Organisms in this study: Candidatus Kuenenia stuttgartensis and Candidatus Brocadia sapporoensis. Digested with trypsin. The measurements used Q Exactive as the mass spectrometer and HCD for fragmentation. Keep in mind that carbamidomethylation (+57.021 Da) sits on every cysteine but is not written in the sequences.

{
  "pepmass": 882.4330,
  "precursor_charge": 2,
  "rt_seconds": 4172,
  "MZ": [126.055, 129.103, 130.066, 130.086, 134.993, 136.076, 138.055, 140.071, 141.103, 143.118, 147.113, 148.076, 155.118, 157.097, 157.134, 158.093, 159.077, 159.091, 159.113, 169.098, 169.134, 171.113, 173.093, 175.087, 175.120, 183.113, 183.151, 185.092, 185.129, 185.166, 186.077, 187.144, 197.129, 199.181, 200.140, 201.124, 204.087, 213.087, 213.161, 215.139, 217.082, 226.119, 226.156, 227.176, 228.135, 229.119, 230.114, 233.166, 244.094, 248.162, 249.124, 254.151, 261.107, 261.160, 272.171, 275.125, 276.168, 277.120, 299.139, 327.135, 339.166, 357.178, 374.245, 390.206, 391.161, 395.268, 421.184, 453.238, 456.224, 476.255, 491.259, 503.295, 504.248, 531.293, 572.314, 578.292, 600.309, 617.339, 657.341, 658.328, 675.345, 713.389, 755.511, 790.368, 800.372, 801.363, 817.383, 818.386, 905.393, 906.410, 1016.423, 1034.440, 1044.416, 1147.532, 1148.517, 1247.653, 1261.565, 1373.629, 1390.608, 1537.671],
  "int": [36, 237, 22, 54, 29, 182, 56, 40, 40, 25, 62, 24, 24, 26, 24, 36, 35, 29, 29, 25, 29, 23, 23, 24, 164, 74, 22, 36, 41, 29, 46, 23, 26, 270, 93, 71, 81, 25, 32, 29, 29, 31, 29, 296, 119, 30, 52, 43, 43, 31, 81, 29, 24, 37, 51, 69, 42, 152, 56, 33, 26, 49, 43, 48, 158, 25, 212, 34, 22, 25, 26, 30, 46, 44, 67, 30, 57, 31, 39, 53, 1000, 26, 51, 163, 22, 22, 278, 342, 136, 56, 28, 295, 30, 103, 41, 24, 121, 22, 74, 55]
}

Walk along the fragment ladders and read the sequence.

Precursor m/z 882.4330 at 2+ works out to 1762.851 Da neutral mass.

y ions read from the C-terminal end; the starting point is water plus a proton (19.018):
y1 175.120: +156.102 = R
y2 276.168: +101.048 = T
y4 491.259: +215.091 = a gap consistent with N + T, or Q + S
y5 578.292: +87.033 = S
y6 675.345: +97.053 = P
y7 790.368: +115.023 = D
y8 905.393: +115.025 = D
y9 1034.440: +129.047 = E
y10 1147.532: +113.092 = L/I
y11 1261.565: +114.033 = N
y12 1390.608: +129.043 = E
y13 1537.671: +147.063 = F
Spacing between the final y ion and MH+: 226.19 = a mass that would fit L/I + L/I

b ladder as read from the N-terminus, with a proton (1.007) as the base:
b2 227.176: +226.169 = a mass that would fit L/I + L/I
b3 374.245: +147.069 = F
b4 503.295: +129.050 = E
b5 617.339: +114.044 = N

The steps fix (226.169 Da)FENLEDDPS(215.091 Da)TR, where a mass stands for residues that they leave open. L stands for leucine or isoleucine, which have the same mass.

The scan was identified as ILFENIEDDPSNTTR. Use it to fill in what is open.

Gap 226.169 -> IL (226.168)
Gap 215.091 -> NT (215.091)
Calculated mass 1762.837 Da; observed 1762.851 Da.

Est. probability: 0.99
Matched peaks:
y(1): 175.120
y(2): 276.168
y(4): 491.259
y(5): 578.292
y(6): 675.345
y(7): 790.368
y(8): 905.393
y(9): 1034.440
y(10): 1147.532
y(11): 1261.565
y(12): 1390.608
y(13): 1537.671
b(2): 227.176
b(3): 374.245
b(4): 503.295
b(5): 617.339
y(1)-NH3: 158.093
y(6)-H2O: 657.341
y(6)-NH3: 658.328
y(9)-H2O: 1016.423
y(14)-NH3^2: 817.383
b(5)-NH3: 600.309
b(6)-NH3: 713.389
a(2): 199.181
int. PS-CO: 157.097
int. PS: 185.092
int. NI-CO: 200.140
int. DP: 213.087
int. NI: 228.135
int. LF-CO: 233.166
int. EN: 244.094
int. FE-CO: 249.124
int. LF: 261.160
int. FE: 277.120
int. PSN: 299.139
int. ENI-H2O: 339.166
int. ENI: 357.178
int. LFE: 390.206
int. FEN: 391.161
int. LFEN: 504.248